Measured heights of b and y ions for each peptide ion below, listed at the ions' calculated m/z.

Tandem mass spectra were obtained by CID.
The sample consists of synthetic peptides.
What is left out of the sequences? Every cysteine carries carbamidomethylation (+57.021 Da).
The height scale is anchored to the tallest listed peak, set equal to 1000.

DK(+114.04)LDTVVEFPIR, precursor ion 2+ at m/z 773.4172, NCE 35
288.203 <10> "y2+"
358.172 <230> "b2+"
385.256 <750> "y3+"
443.237 <20> "b7++"
471.256 <400> "b3+"
480.779 <20> "y8++"
507.759 <10> "b8++"
532.324 <1000> "y4+"
538.293 <10> "y9++"
586.283 <230> "b4+"
594.835 <10> "y10++"
661.367 <800> "y5+"
686.361 <20> "b11++"
687.331 <170> "b5+"
715.904 <230> "y11++"
760.435 <920> "y6+"
786.399 <310> "b6+"
859.504 <350> "y7+"
885.468 <400> "b7+"
960.551 <460> "y8+"
1014.510 <490> "b8+"
1075.578 <820> "y9+"
1161.579 <600> "b9+"
1188.662 <720> "y10+"
1258.631 <10> "b10+"
1371.715 <80> "b11+"

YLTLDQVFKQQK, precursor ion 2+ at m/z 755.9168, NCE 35
275.171 <40> "y2+"
277.155 <110> "b2+"
378.202 <130> "b3+"
403.230 <110> "y3+"
453.264 <40> "y7++"
491.286 <40> "b4+"
510.777 <70> "y8++"
531.325 <230> "y4+"
554.805 <10> "b9++"
567.319 <190> "y9++"
606.313 <170> "b5+"
617.843 <1000> "y10++"
618.835 <40> "b10++"
674.385 <200> "y11++"
678.393 <520> "y5+"
682.864 <60> "b11++"
734.372 <70> "b6+"
777.462 <200> "y6+"
833.440 <140> "b7+"
905.520 <450> "y7+"
980.509 <80> "b8+"
1020.547 <450> "y8+"
1108.604 <140> "b9+"
1133.631 <190> "y9+"
1234.679 <270> "y10+"
1236.662 <200> "b10+"
1347.763 <20> "y11+"
1364.721 <160> "b11+"

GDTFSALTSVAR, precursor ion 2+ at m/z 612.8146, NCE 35
175.119 <16> "y1+"
246.156 <190> "y2+"
274.103 <63> "b3+"
345.224 <270> "y3+"
421.172 <95> "b4+"
432.257 <857> "y4+"
476.267 <48> "y9++"
508.204 <175> "b5+"
526.790 <206> "y10++"
533.304 <1000> "y5+"
579.241 <365> "b6+"
646.388 <841> "y6+"
692.325 <571> "b7+"
717.425 <508> "y7+"
793.373 <556> "b8+"
804.457 <889> "y8+"
880.405 <143> "b9+"
951.526 <175> "y9+"
979.473 <111> "b10+"
1050.510 <95> "b11+"
1052.573 <16> "y10+"

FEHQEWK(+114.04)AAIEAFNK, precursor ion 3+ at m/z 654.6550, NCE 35
240.134 <10> "y4++"
261.156 <110> "y2+"
277.118 <40> "b2+"
361.198 <20> "y6++"
396.716 <30> "y7++"
408.224 <100> "y3+"
414.177 <80> "b3+"
429.182 <50> "b6++"
432.235 <10> "y8++"
479.261 <260> "y4+"
542.236 <100> "b4+"
550.251 <520> "b7++"
553.304 <200> "y9++"
585.770 <450> "b8++"
608.304 <650> "y5+"
621.289 <1000> "b9++"
646.343 <130> "y10++"
671.278 <230> "b5+"
677.831 <260> "b10++"
710.865 <30> "y11++"
721.388 <850> "y6+"
742.352 <220> "b11++"
774.894 <50> "y12++"
777.870 <120> "b12++"
792.425 <690> "y7+"
843.423 <310> "y13++"
851.405 <90> "b13++"
857.358 <480> "b6+"
863.462 <750> "y8+"
908.426 <140> "b14++"
1099.496 <40> "b7+"
1105.600 <20> "y9+"
1170.533 <20> "b8+"
1241.570 <20> "b9+"

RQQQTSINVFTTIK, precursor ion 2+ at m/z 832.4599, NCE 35
260.197 <167> "y2+"
361.245 <208> "y3+"
411.740 <83> "y7++"
413.226 <125> "b3+"
421.728 <42> "b7++"
462.292 <292> "y4+"
468.282 <42> "y8++"
478.749 <167> "b8++"
511.798 <83> "y9++"
528.283 <708> "b9++"
541.284 <292> "b4+"
562.322 <83> "y10++"
601.817 <375> "b10++"
609.361 <417> "y5+"
626.351 <208> "y11++"
642.332 <208> "b5+"
652.341 <167> "b11++"
690.380 <167> "y12++"
702.865 <125> "b12++"
708.429 <167> "y6+"
729.364 <292> "b6+"
754.409 <250> "y13++"
759.407 <583> "b13++"
842.448 <333> "b7+"
935.556 <167> "y8+"
956.491 <333> "b8+"
1022.588 <250> "y9+"
1055.559 <1000> "b9+"
1123.636 <83> "y10+"
1202.628 <542> "b10+"
1251.694 <42> "y11+"
1303.675 <292> "b11+"
1379.753 <42> "y12+"
1404.723 <375> "b12+"
1507.812 <42> "y13+"
1517.807 <333> "b13+"

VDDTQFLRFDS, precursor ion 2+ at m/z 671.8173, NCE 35
215.103 <20> "b2+"
221.077 <20> "y2+"
330.130 <20> "b3+"
368.145 <70> "y3+"
392.703 <10> "y6++"
431.177 <40> "b4+"
456.732 <10> "y7++"
488.248 <80> "b8++"
507.256 <40> "y8++"
524.246 <400> "y4+"
559.236 <130> "b5+"
561.783 <40> "b9++"
564.770 <20> "y9++"
619.296 <1000> "b10++"
622.283 <40> "y10++"
637.330 <130> "y5+"
706.304 <80> "b6+"
784.399 <220> "y6+"
819.388 <220> "b7+"
912.457 <80> "y7+"
975.489 <350> "b8+"
1013.505 <40> "y8+"
1122.558 <90> "b9+"
1128.532 <50> "y9+"

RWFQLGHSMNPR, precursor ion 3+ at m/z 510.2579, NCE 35
175.119 <73> "y1+"
272.172 <122> "y2+"
309.661 <73> "b4++"
343.188 <24> "b2+"
366.203 <49> "b5++"
371.177 <415> "y6++"
386.215 <122> "y3+"
394.714 <49> "b6++"
399.687 <171> "y7++"
456.229 <98> "y8++"
463.243 <342> "b7++"
490.256 <268> "b3+"
517.255 <317> "y4+"
572.279 <49> "b9++"
593.793 <24> "y10++"
604.287 <1000> "y5+"
618.315 <317> "b4+"
629.301 <219> "b10++"
677.827 <73> "b11++"
686.833 <49> "y11++"
731.399 <195> "b5+"
741.346 <244> "y6+"
788.420 <585> "b6+"
798.368 <171> "y7+"

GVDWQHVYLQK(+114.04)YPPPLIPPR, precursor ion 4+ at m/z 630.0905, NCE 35
185.116 <20> "y3++"
241.658 <30> "y4++"
272.124 <30> "b3+"
346.726 <40> "y6++"
369.224 <840> "y3+"
395.253 <90> "y7++"
431.256 <10> "y10+++"
443.779 <550> "y8++"
458.203 <20> "b4+"
473.942 <10> "y11+++"
482.309 <310> "y4+"
490.249 <10> "b11+++"
493.230 <50> "b8++"
511.636 <10> "y12+++"
525.311 <50> "y9++"
544.604 <40> "b12+++"
549.772 <90> "b9++"
565.991 <20> "y13+++"
576.955 <230> "b13+++"
586.262 <20> "b5+"
595.393 <150> "y5+"
599.014 <30> "y14+++"
609.306 <290> "b14+++"
613.801 <100> "b10++"
641.656 <160> "b15+++"
644.700 <20> "y15+++"
646.380 <40> "y10++"
679.351 <490> "b16+++"
687.386 <20> "y16+++"
692.445 <270> "y6+"
710.409 <30> "y11++"
717.046 <380> "b17+++"
723.321 <120> "b6+"
734.870 <30> "b11++"
749.397 <70> "b18+++"
766.951 <70> "y12++"
781.748 <10> "b19+++"
787.755 <560> "y18+++"
789.498 <100> "y7+"
816.402 <180> "b12++"
822.389 <30> "b7+"
848.483 <20> "y13++"
864.928 <80> "b13++"
886.551 <60> "y8+"
898.017 <10> "y14++"
913.455 <60> "b14++"
961.981 <10> "b15++"
966.546 <10> "y15++"
985.453 <30> "b8+"
1018.523 <1000> "b16++"
1075.065 <90> "b17++"
1098.537 <30> "b9+"
1226.595 <40> "b10+"

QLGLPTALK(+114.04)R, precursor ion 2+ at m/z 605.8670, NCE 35
175.119 <20> "y1+"
242.150 <70> "b2+"
299.171 <80> "b3+"
400.243 <410> "y6++"
412.255 <180> "b4+"
417.257 <70> "y2+"
485.296 <100> "y8++"
509.308 <60> "b5+"
518.811 <60> "b9++"
530.341 <60> "y3+"
541.838 <50> "y9++"
601.378 <20> "y4+"
681.393 <20> "b7+"
702.426 <30> "y5+"
794.477 <30> "b8+"
799.478 <1000> "y6+"
912.562 <30> "y7+"
969.584 <180> "y8+"
1036.615 <40> "b9+"
1082.668 <20> "y9+"

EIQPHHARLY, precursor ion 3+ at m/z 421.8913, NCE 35
226.137 <16> "y3++"
330.185 <32> "y5++"
398.714 <129> "y6++"
447.241 <1000> "y7++"
511.270 <194> "y8++"
522.303 <32> "y4+"
541.796 <65> "b9++"
605.304 <97> "b5+"
659.362 <97> "y5+"